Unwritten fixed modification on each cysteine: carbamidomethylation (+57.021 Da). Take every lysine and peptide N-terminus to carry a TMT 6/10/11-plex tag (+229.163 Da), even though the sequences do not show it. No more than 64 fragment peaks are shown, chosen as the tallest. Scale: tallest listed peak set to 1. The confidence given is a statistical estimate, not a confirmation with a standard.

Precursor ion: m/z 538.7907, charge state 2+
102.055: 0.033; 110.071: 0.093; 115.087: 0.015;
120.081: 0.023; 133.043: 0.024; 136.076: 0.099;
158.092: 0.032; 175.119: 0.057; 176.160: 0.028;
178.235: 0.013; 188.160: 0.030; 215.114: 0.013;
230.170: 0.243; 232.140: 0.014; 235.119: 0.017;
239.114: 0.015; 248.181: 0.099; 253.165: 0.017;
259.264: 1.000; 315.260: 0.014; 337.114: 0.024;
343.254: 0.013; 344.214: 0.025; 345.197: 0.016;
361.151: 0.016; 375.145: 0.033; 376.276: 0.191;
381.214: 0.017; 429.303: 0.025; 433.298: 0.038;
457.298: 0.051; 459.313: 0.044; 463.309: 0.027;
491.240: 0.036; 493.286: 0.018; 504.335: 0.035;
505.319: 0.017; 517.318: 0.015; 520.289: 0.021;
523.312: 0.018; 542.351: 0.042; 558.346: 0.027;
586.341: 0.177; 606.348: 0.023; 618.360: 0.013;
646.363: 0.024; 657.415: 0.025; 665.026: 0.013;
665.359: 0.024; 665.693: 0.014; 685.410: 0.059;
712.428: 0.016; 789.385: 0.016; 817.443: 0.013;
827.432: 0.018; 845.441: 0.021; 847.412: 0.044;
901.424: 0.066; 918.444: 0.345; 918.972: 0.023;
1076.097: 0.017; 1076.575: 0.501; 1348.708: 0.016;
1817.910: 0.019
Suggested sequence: GGIEVCGR (fairly confident)
Modifications: only the fixed ones
Elemental formula: C41[13C]4H78N13[15N]O14S
Calculated mass: 1075.5647 Da
Bond coverage: 6 of 7
Organism: Bacillus subtilis
Neutral mass: 1075.567 Da
Order not shown by the fragments: G1-G2
Annotation: 175.12 -> y1, 232.14 -> y2, 491.24 -> y4, 344.21 -> b2, 457.30 -> b3, 586.34 -> b4, 685.41 -> b5, 845.44 -> b6, 158.09 -> y1-NH3, 215.11 -> y2-NH3, 375.15 -> y3-NH3, 827.43 -> b6-H2O, 429.30 -> a3, 558.35 -> a4, 657.42 -> a5, 817.44 -> a6, 1076.58 -> precursor, 102.06 -> E immonium, 133.04 -> C(cam) immonium, 230.17 -> intact tag

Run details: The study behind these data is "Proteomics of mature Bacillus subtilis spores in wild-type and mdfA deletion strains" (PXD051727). Sample organism: Bacillus subtilis PY79. Sample details: strain: PY79; material: mature spores; extract: high pH reversed-phase peptide fraction; fraction: 2. The sample was digested using trypsin. The instrument used was Orbitrap Fusion.